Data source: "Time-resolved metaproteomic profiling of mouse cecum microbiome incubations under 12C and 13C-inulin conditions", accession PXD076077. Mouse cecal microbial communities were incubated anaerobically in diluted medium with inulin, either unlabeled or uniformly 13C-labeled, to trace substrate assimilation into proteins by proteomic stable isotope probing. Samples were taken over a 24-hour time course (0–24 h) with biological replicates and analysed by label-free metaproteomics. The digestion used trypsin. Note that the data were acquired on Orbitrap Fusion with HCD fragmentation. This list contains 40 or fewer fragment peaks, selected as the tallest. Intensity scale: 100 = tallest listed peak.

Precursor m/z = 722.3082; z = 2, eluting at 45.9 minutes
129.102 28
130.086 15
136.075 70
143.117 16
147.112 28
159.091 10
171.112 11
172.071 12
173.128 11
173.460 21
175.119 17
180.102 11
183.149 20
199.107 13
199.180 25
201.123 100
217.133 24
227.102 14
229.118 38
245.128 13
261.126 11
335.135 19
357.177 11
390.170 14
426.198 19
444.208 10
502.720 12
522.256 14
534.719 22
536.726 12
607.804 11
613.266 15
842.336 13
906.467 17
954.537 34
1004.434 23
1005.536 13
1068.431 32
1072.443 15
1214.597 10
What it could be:
1. DIFPENDGFM[Oxidation]DK (fairly high, 90%)
Share of listed intensity explained: 39%
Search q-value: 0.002
Peaks accounted for: 129.102 = y1-H2O+, 130.086 = y1-NH3+, 147.112 = y1+, 201.123 = a2+, 229.118 = b2+, 502.720 = y9-CH4SO++, 534.719 = y9++, 613.266 = y5+, 842.336 = y7+, 1004.434 = y9-CH4SO+, 1068.431 = y9+